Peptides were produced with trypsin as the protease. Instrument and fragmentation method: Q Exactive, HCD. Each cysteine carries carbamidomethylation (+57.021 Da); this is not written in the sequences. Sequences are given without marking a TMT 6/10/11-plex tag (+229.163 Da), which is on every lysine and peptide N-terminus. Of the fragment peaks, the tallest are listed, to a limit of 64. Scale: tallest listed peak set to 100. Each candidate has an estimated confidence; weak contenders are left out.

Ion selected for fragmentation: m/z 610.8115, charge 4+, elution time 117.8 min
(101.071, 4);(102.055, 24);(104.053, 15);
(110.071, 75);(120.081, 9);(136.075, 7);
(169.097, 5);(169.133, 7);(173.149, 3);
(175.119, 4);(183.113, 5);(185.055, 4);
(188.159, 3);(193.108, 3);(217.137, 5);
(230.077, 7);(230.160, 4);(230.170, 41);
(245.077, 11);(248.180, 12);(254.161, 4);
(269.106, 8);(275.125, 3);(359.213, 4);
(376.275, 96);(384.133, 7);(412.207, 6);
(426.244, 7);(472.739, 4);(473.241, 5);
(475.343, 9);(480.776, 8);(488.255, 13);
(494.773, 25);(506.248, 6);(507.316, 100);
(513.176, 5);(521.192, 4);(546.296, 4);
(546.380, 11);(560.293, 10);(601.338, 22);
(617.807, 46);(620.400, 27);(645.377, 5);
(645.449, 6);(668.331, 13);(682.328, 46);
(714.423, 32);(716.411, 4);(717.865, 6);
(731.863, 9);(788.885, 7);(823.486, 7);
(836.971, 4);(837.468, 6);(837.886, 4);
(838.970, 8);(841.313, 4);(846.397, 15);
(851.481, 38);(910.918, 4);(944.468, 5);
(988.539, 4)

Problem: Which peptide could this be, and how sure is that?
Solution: EELIHHMDEVNDELMK - firm, 99%

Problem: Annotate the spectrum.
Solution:
  102.06 E immonium
  104.05 M immonium
  110.07 H immonium
  230.08 internal ND
  230.17 cleaved tag
  245.08 internal DE
  254.16 y2²⁺
  269.11 internal HM
  275.13 internal HH
  359.21 b1
  376.28 y1
  384.13 internal HMD
  412.21 b8³⁺
  426.24 b5²⁺
  488.26 b2
  494.77 b6²⁺
  507.32 y2
  513.18 internal HMDE
  521.19 internal HHMD
  560.29 b7²⁺
  601.34 b3
  617.81 b8²⁺
  620.40 y3
  682.33 b9²⁺
  714.42 b4
  731.86 b10²⁺
  788.89 b11²⁺
  823.49 a5
  837.89 b12-NH3²⁺
  846.40 b12²⁺
  851.48 b5
  910.92 b13²⁺
  988.54 b6

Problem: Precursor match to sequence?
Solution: We calculate m/z 610.8118, so the error is -0.4 ppm.